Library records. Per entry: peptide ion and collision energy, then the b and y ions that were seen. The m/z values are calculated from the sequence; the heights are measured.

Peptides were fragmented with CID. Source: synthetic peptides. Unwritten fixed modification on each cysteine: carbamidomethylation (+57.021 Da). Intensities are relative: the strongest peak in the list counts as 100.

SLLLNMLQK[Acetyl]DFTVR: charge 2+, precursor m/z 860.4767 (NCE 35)
[
274.187 | 8% y2
314.207 | 13% b3
375.235 | 34% y3
427.292 | 10% b4
522.303 | 38% y4
524.793 | 13% y8++
541.334 | 7% b5
542.315 | 4% b9++
590.313 | 1% y9++
599.829 | 1% b10++
637.330 | 85% y5
647.335 | 6% y10++
672.375 | 24% b6
673.363 | 5% b11++
703.877 | 29% y11++
723.887 | 1% b12++
760.419 | 37% y12++
785.459 | 13% b7
807.436 | 75% y6
816.961 | 1% y13++
913.518 | 16% b8
935.495 | 100% y7
1048.579 | 80% y8
1083.623 | 32% b9
1179.619 | 41% y9
1198.650 | 27% b10
1293.662 | 66% y10
1345.718 | 32% b11
1406.746 | 11% y11
1446.766 | 12% b12
1519.830 | 1% y12
1545.834 | 17% b13
]

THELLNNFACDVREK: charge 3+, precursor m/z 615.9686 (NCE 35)
[
239.114 | 11% b2
266.166 | 1% y4++
368.156 | 6% b3
403.695 | 3% y6++
411.709 | 2% b7++
432.257 | 2% y3
439.213 | 3% y7++
481.241 | 3% b4
485.243 | 3% b8++
512.748 | 2% y8++
531.325 | 4% y4
569.769 | 2% y9++
594.325 | 5% b5
626.791 | 5% y10++
646.352 | 3% y5
683.333 | 8% y11++
708.367 | 2% b6
739.875 | 28% y12++
785.875 | 4% b13++
804.396 | 100% y13++
806.383 | 10% y6
822.410 | 6% b7
850.396 | 4% b14++
877.420 | 9% y7
969.479 | 1% b8
1024.488 | 1% y8
1040.516 | 1% b9
]

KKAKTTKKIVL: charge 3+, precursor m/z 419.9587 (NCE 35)
[
129.102 | 8% b2++
132.102 | 6% y1
231.170 | 4% y2
328.234 | 2% b3
351.250 | 4% y6++
393.763 | 10% b7++
401.773 | 18% y7++
456.329 | 8% b4
457.811 | 4% b8++
472.349 | 2% y4
501.340 | 26% y9++
514.353 | 8% b9++
563.887 | 42% b10++
565.387 | 100% y10++
600.444 | 4% y5
701.492 | 2% y6
]

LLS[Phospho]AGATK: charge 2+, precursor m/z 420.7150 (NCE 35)
[
147.113 | 2% y1
227.175 | 40% b2
248.160 | 4% y2
319.198 | 2% y3
364.173 | 8% y7++
376.219 | 10% y4
394.174 | 8% b3
447.256 | 13% y5
614.255 | 100% y6
727.339 | 12% y7
]

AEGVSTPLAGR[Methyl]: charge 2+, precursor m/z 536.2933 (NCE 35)
[
189.135 | 2% y1
201.087 | 6% b2
246.156 | 3% y2
258.108 | 6% b3
317.193 | 1% y3
357.177 | 25% b4
358.208 | 4% y7++
407.743 | 1% y8++
430.277 | 2% y4
436.253 | 8% y9++
444.209 | 5% b5
500.775 | 2% y10++
527.330 | 100% y5
545.257 | 3% b6
628.378 | 14% y6
715.410 | 60% y7
814.478 | 2% y8
826.430 | 2% b9
871.500 | 13% y9
883.452 | 2% b10
]

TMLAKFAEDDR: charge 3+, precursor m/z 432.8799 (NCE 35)
[
233.095 | 10% b2
290.146 | 2% y2
346.180 | 2% b3
417.217 | 2% b4
476.230 | 8% y8++
532.772 | 100% y9++
534.215 | 3% y4
598.292 | 4% y10++
]